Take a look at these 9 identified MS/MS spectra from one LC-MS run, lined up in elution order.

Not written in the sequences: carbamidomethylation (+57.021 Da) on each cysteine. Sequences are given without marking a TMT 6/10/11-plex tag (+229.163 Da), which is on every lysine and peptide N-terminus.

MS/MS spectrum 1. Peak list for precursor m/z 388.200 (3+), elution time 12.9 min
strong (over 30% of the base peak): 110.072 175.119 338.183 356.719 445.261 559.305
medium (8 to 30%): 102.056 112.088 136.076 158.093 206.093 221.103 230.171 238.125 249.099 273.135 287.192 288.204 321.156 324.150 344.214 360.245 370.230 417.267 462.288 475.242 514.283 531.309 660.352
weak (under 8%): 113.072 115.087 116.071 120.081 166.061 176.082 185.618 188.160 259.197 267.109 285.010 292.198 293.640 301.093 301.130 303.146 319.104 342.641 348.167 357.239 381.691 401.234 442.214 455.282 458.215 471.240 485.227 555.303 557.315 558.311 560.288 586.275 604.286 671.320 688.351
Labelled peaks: 102.056 (imm(E)), 110.072 (imm(H)), 112.088 (imm(R-NH3)), 136.076 (imm(Y)), 158.093 (y1-NH3), 175.119 (y1), 230.171 (tag ion), 238.125 (y3^2+), 249.099 (EH-H2O internal), 259.197 (a1), 267.109 (EH internal), 273.135 (HY-CO internal), 287.192 (b1), 293.640 (y4-H2O^2+), 301.130 (HY internal), 321.156 (y2-NH3), 338.183 (y2), 360.245 (a2), 370.230 (b2-H2O), 417.267 (a3), 445.261 (b3), 458.215 (y3-NH3), 475.242 (y3), 531.309 (a4), 559.305 (b4), 586.275 (y4-H2O), 604.286 (y4), 660.352 (a5), 671.320 (b5-NH3), 688.351 (b5)
Matches: {"GTGNEHYR": "high, 99%"}

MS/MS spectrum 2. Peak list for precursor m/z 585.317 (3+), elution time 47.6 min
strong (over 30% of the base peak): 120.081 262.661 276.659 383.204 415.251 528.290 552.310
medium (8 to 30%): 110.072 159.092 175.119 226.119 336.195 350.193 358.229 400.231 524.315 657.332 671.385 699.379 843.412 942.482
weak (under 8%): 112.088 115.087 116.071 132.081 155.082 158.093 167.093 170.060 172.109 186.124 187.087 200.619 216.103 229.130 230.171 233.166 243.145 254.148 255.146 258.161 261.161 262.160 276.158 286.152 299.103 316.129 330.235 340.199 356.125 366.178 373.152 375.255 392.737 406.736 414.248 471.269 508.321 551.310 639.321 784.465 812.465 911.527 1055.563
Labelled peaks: 110.072 (imm(H)), 112.088 (imm(R-NH3)), 120.081 (imm(F)), 155.082 (PG internal), 158.093 (y1-NH3), 159.092 (imm(W)), 175.119 (y1), 200.619 (y4^2+), 226.119 (GAP internal), 229.130 (y2-NH3), 230.171 (tag ion), 233.166 (FI-CO internal), 261.161 (FI internal), 276.659 (b3^2+), 286.152 (y3-NH3), 316.129 (WE internal), 330.235 (a1), 350.193 (b4^2+), 358.229 (b1), 373.152 (WEG internal), 383.204 (y4-NH3), 400.231 (y4), 406.736 (b5^2+), 415.251 (b2), 471.269 (y5), 524.315 (a3), 528.290 (y6), 552.310 (b3), 639.321 (y7-H2O), 657.332 (y7), 671.385 (a4), 699.379 (b4), 784.465 (a5), 812.465 (b5), 843.412 (y8), 911.527 (b6), 942.482 (y9), 1055.563 (y10)
Matches: {"QGHFIVWEGAPGAR": "high, 99%"}

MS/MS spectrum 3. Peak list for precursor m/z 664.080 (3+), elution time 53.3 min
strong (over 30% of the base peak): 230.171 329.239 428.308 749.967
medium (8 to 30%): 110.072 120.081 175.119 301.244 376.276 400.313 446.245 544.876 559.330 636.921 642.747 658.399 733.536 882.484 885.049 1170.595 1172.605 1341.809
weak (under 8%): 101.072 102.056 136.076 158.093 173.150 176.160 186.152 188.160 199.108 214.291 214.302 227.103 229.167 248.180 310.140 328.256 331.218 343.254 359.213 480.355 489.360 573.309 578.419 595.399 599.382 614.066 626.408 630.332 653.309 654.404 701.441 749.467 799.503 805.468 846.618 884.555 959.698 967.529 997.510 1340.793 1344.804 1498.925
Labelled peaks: 102.056 (imm(E)), 230.171 (tag ion), 301.244 (a1), 329.239 (b1), 376.276 (y1), 400.313 (a2), 428.308 (b2), 480.355 (y4^2+), 544.876 (y5^2+), 595.399 (y6^2+), 626.408 (a4), 642.747 (p-CH4SO^3+), 654.404 (b4), 658.399 (p-NH3^3+), 733.536 (y2), 846.618 (y3), 959.698 (y4), 967.529 (b7-CH4SO), 1498.925 (y9-CH4SO)
Matches: {"VVPEM[+15.9949]TEILKK": "high, 99%"}
Further peaks fit a co-eluting peptide: TDLVFGQYR, 2+, precursor 664.37. Ions: 175.119 (y1), 446.245 (b2), 559.330 (b3), 805.468 (b5), 882.484 (y7), 997.510 (y8)

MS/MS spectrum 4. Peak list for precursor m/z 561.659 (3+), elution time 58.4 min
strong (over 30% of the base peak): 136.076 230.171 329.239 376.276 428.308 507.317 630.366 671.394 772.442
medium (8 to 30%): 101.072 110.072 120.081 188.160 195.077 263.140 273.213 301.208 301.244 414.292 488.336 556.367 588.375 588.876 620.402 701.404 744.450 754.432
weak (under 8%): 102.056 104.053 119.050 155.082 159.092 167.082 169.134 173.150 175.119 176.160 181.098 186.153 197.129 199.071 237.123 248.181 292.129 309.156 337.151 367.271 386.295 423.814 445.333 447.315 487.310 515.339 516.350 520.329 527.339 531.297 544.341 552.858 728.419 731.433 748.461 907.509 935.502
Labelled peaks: 101.072 (imm(Q)), 104.053 (imm(M)), 136.076 (imm(Y)), 230.171 (tag ion), 292.129 (YQ internal), 301.244 (a1), 329.239 (b1), 376.276 (y1), 428.308 (b2), 507.317 (y2), 556.367 (b3), 620.402 (y3), 671.394 (b4), 731.433 (y4-NH3), 744.450 (a5), 748.461 (y4), 754.432 (b5-H2O), 772.442 (b5), 907.509 (a6), 935.502 (b6)
Matches: {"VVQDTYQIMK": "high, 99%"}

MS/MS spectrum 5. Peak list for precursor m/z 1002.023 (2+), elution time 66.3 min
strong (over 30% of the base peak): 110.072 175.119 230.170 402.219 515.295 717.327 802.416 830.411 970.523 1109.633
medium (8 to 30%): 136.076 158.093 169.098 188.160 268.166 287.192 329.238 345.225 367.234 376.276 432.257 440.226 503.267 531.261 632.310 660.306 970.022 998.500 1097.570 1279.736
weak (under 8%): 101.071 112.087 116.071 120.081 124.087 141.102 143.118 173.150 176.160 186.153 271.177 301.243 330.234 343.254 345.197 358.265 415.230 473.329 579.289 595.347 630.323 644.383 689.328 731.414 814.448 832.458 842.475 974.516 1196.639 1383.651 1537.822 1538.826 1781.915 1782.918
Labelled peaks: 112.087 (imm(R-NH3)), 158.093 (y1-NH3), 175.119 (y1), 230.170 (tag ion), 268.166 (GIP internal), 271.177 (y2-NH3), 287.192 (b1), 345.225 (y3), 367.234 (PAVV internal), 402.219 (b2), 415.230 (y4-NH3), 432.257 (y4), 515.295 (y5-CH4SO), 531.261 (b3), 579.289 (y5), 595.347 (PAVVID internal), 630.323 (y6-CH4SO), 632.310 (a4), 660.306 (b4), 689.328 (a5), 717.327 (b5), 802.416 (a6), 830.411 (b6), 842.475 (y8-CH4SO), 970.022 (p-CH4SO^2+), 970.523 (p-CH4SO^2+ M+1), 998.500 (b8), 1097.570 (b9), 1109.633 (y11-CH4SO), 1196.639 (b10), 1279.736 (y13-CH4SO), 1537.822 (y15-CH4SO), 1538.826 (y15-CH4SO M+1)
Matches: {"GDEEGIPAVVIDM[+15.9949]SGLR": "high, 99%"}

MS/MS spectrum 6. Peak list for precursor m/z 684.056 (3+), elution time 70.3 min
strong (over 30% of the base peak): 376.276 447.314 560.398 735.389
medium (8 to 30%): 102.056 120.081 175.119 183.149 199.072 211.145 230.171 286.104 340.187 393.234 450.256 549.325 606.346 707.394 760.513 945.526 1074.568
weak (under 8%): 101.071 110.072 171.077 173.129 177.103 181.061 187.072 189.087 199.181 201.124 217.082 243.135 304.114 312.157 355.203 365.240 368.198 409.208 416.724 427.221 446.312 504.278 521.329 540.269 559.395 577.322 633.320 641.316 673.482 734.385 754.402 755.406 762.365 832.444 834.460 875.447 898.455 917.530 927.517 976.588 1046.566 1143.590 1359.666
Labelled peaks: 102.056 (imm(E)), 173.129 (SL-CO internal), 183.149 (PL-CO internal), 187.072 (GE internal), 189.087 (ES-CO internal), 199.072 (ES-H2O internal), 201.124 (SL internal), 211.145 (PL internal), 217.082 (ES internal), 230.171 (tag ion), 243.135 (LE internal), 286.104 (SES-H2O internal), 304.114 (SES internal), 340.187 (EPL internal), 365.240 (a1), 376.276 (y1), 393.234 (b1), 427.221 (PLES internal), 447.314 (y2), 450.256 (b2), 521.329 (a3), 549.325 (b3), 560.398 (y3), 606.346 (b4), 673.482 (y4), 707.394 (a5), 735.389 (b5), 760.513 (y5), 832.444 (b6), 917.530 (a7), 927.517 (b7-H2O), 945.526 (b7), 976.588 (y7), 1074.568 (b8), 1143.590 (b9-H2O), 1359.666 (b11-H2O)
Matches: {"YGVGEPLESESLIAK": "high, 99%"}
Further peaks fit a co-eluting peptide: YM[+15.9949]TISGFQIEETIDR, 3+, precursor 683.35. Ions: 175.119 (y1), 504.278 (y4), 540.269 (b2), 633.320 (y5), 641.316 (b3), 754.402 (b4), 762.365 (y6), 875.447 (y7), 898.455 (b6)

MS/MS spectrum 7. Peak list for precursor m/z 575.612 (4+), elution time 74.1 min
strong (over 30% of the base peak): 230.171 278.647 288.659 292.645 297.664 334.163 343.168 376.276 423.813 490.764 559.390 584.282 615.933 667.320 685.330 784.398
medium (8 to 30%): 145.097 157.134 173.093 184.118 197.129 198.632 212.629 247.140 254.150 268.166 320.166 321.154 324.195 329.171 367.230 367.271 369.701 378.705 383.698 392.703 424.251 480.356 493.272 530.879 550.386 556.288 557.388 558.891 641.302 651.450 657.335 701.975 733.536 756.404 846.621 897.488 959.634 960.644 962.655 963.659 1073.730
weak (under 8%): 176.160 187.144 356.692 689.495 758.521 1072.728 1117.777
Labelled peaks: 145.097 (TA-CO internal), 173.093 (TA internal), 184.118 (b1^2+), 212.629 (b2^2+), 230.171 (tag ion), 292.645 (b3^2+), 334.163 (b4-H2O^2+), 343.168 (b4^2+), 367.230 (b1), 367.271 (y2^2+), 376.276 (y1), 383.698 (b5-H2O^2+), 392.703 (b5^2+), 423.813 (y3^2+), 424.251 (b2), 480.356 (y4^2+), 490.764 (b7-H2O^2+), 530.879 (y5^2+), 550.386 (y6-H2O^2+), 556.288 (a3), 559.390 (y6^2+), 584.282 (b3), 615.933 (y7^2+), 651.450 (y8^2+), 657.335 (a4), 667.320 (b4-H2O), 685.330 (b4), 701.975 (y9^2+), 733.536 (y2), 756.404 (a5), 758.521 (y10^2+), 784.398 (b5), 846.621 (y3), 897.488 (b6), 1117.777 (y6)
Matches: {"HGCTVLTALGTILKK": "high, 99%"}

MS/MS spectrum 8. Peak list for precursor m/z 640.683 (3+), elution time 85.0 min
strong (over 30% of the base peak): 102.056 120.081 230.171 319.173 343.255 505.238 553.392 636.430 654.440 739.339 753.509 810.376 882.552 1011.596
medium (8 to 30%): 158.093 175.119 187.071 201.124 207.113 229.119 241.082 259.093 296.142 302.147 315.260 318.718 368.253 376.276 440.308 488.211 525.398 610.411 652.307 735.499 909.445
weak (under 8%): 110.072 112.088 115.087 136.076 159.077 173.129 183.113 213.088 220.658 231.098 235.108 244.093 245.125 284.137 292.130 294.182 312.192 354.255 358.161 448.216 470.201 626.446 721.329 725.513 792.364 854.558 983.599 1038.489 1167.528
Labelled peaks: 102.056 (imm(E)), 112.088 (imm(R-NH3)), 120.081 (imm(F)), 158.093 (y1-NH3), 159.077 (AS internal), 173.129 (TV-CO internal), 175.119 (y1), 183.113 (TV-H2O internal), 187.071 (GE internal), 201.124 (TV internal), 207.113 (SF-CO internal), 229.119 (VE internal), 230.171 (tag ion), 231.098 (EE-CO internal), 235.108 (SF internal), 241.082 (EE-H2O internal), 244.093 (GEG internal), 245.125 (y2-NH3), 259.093 (EE internal), 292.130 (SFG internal), 294.182 (PLT-H2O internal), 302.147 (y3-NH3), 312.192 (PLT internal), 315.260 (a1), 319.173 (y3), 343.255 (b1), 358.161 (VEE internal), 440.308 (b2), 448.216 (y4), 488.211 (y5-NH3), 505.238 (y5), 525.398 (a3), 553.392 (b3), 626.446 (a4), 636.430 (b4-H2O), 652.307 (y6), 654.440 (b4), 721.329 (y7-H2O), 725.513 (a5), 735.499 (b5-H2O), 739.339 (y7), 753.509 (b5), 792.364 (y8-H2O), 810.376 (y8), 854.558 (a6), 882.552 (b6), 909.445 (y9), 983.599 (a7), 1011.596 (b7), 1038.489 (y10), 1167.528 (y11)
Matches: {"LPLTVEEVASFGEGSR": "high, 99%"}

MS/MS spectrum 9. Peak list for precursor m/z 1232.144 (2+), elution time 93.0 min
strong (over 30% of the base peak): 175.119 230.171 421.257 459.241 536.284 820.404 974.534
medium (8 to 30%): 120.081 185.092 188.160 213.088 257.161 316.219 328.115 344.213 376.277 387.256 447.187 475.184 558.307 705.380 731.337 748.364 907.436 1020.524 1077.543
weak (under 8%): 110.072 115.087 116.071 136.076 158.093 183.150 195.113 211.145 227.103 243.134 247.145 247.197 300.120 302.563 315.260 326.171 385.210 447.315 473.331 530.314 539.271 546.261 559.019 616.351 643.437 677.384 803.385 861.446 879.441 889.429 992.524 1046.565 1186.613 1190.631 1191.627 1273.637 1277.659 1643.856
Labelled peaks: 120.081 (imm(F)), 158.093 (y1-NH3), 175.119 (y1), 183.150 (LP-CO internal), 185.092 (SP internal), 211.145 (LP internal), 213.088 (PD internal), 230.171 (tag ion), 247.145 (VF internal), 257.161 (y2-NH3), 300.120 (SPD internal), 316.219 (a1), 326.171 (PDL internal), 328.115 (PDD internal), 344.213 (b1), 421.257 (y3), 459.241 (b2), 475.184 (PDDF internal), 530.314 (a3), 536.284 (y4), 558.307 (b3), 677.384 (a4), 705.380 (b4), 731.337 (y6-NH3), 748.364 (y6), 803.385 (b5-NH3), 820.404 (b5), 861.446 (y7), 879.441 (a6), 889.429 (b6-H2O), 907.436 (b6), 974.534 (y8), 992.524 (a7), 1020.524 (b7), 1077.543 (b8), 1186.613 (y10), 1190.631 (b9), 1191.627 (b9 M+1), 1273.637 (y11), 1277.659 (b10), 1643.856 (y15)
Matches: {"NDVFDSLGISPDLLPDDFVR": "high, 99%"}

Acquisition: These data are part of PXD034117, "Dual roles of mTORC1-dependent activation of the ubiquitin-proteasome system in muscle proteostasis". The sample originates from Mus musculus. Recorded for this sample: material: skeletal muscle. Proteolysis was carried out with trypsin. The measurements were made on Q Exactive HF.